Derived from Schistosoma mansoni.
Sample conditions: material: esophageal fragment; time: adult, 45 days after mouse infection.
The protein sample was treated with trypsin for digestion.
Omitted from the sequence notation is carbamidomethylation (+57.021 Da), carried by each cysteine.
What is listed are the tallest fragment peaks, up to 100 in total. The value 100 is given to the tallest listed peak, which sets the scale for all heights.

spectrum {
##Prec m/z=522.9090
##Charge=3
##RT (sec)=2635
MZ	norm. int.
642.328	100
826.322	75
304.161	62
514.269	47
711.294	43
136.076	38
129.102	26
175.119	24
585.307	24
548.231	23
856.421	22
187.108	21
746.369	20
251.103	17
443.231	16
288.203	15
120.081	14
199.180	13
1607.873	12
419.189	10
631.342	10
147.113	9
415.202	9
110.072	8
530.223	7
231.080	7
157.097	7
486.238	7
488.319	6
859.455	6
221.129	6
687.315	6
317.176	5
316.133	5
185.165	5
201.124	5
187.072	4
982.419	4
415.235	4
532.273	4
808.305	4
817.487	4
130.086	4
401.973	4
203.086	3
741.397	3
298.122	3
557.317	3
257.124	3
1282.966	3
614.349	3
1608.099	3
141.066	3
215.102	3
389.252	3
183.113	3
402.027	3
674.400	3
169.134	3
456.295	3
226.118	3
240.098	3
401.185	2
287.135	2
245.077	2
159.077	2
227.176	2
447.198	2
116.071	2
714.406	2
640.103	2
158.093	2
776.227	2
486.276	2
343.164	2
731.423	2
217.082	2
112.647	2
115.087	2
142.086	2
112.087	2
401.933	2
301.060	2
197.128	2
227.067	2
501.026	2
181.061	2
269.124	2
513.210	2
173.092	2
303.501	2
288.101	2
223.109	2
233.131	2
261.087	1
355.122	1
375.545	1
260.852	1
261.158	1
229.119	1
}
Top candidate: M[+15.9949]T[-18.0106]LVAAGVDYEDER
P(correct): 90%
Modified residues: oxidation on M1 and dehydration on T2; Monoisotopic mass: 1565.7032 Da; Error: +1.3 ppm; Cleavages seen: 11 of 13; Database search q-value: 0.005; Order taken from the database: M1-T2, L3-V4
Peaks accounted for:
ion	m/z
imm. R-NH3	112.087
GV-CO internal	129.102
imm. Y	136.076
GV internal	157.097
y1-NH3	158.093
T[-18.0106]L-CO internal	169.134
y1	175.119
VD-CO internal	187.108
T[-18.0106]L internal	197.128
a2	203.086
VD internal	215.102
ED-CO internal	217.082
ED-H2O internal	227.067
b2	231.080
ED internal	245.077
y2-NH3	287.135
y2	304.161
AGVD internal	343.164
a4	415.235
y3	419.189
b4	443.231
a5	486.276
b5	514.269
y4-H2O	530.223
y4	548.231
b6	585.307
b7	642.328
y5	711.294
b8	741.397
y6-H2O	808.305
y6	826.322
b9	856.421
y8	982.419